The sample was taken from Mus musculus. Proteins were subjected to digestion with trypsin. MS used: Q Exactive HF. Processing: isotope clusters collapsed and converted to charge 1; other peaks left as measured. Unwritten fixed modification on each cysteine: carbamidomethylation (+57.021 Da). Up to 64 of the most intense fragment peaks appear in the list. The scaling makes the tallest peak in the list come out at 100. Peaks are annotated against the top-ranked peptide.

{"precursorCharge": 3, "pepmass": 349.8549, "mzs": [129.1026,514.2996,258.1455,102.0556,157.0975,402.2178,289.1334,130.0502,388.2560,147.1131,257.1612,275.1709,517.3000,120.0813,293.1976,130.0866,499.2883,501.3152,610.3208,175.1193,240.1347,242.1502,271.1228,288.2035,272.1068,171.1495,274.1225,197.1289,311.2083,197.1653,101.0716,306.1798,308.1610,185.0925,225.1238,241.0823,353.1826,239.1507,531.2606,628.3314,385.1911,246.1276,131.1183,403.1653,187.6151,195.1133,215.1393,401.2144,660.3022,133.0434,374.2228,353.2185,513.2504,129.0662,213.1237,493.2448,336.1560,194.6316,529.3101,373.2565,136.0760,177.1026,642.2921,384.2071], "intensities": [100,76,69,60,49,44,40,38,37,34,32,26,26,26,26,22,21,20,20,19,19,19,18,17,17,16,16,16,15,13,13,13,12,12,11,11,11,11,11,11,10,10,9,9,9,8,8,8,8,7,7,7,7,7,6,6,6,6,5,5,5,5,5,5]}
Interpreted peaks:
m/z 129.10: y1-H2O
m/z 258.15: y2-NH3
m/z 102.06: imm(E)
m/z 402.22: b3
m/z 289.13: b2
m/z 388.26: y3
m/z 147.11: y1
m/z 257.16: y2-H2O
m/z 275.17: y2
m/z 517.30: y4
m/z 130.09: y1-NH3
m/z 499.29: y4-H2O
m/z 271.12: b2-H2O
m/z 272.11: b2-NH3
m/z 101.07: imm(Q)
m/z 531.26: b4
m/z 628.33: y5-H2O
m/z 385.19: b3-NH3
m/z 403.17: int CLE
m/z 660.30: b5
m/z 133.04: imm(C(cam))
m/z 374.22: a3
m/z 513.25: b4-H2O
m/z 194.63: y3(2+)
m/z 642.29: b5-H2O
m/z 384.21: b3-H2O
Suggested sequence: KCLEELQK
Reliability: very strong, 99%
Competing matches: none
Modifications: only the fixed ones | Elemental formula: C44H78N12O15S | Precursor mass error: -0.2 ppm | Intensity explained: 52% | Cleavages seen: 6 of 7 | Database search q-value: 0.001 | Source protein: Proteasome subunit beta type-2 (Psmb2, Q9R1P3) | Protein positions: 162-169 | Organism: Mus musculus